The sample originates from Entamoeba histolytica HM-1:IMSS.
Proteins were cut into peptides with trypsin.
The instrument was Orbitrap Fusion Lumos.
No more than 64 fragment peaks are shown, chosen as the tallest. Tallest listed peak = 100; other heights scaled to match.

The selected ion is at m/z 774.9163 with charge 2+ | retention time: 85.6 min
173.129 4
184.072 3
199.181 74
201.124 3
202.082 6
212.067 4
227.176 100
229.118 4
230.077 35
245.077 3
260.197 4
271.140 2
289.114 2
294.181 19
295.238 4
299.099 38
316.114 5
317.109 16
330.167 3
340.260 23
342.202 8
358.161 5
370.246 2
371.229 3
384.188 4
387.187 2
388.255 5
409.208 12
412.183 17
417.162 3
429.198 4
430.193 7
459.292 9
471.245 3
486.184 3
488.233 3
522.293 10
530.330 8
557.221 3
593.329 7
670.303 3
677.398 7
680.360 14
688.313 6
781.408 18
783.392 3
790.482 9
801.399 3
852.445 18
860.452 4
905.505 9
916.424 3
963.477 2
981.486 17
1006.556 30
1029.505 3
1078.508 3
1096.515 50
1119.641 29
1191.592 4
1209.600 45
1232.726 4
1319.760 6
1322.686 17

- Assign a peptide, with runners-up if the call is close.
    NDSIITDLFAAQLK (0.99)

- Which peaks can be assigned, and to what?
  a2 at 202.082 | b2-H2O at 212.067 | b2 at 230.077 | y2 at 260.197 | internal AAQ at 271.140 | a3 at 289.114 | b3-H2O at 299.099 | b3 at 317.109 | internal ITD at 330.167 | y3-H2O at 370.246 | y3-NH3 at 371.229 | y3 at 388.255 | b4-H2O at 412.183 | b4 at 430.193 | y4 at 459.292 | y5 at 530.330 | y6 at 677.398 | y7 at 790.482 | y8 at 905.505 | y9 at 1006.556 | y10 at 1119.641 | y11 at 1232.726 | y12 at 1319.760

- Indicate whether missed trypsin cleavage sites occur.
  No, none.

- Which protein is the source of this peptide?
  Ubiquitin carboxyl-terminal hydrolase (EHI_012290, C4LTM2), residues 415 to 428.

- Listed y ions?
  y2, y3, y4, y5, y6, y7, y8, y9, y10, y11 and y12.

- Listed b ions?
  b2, b3 and b4.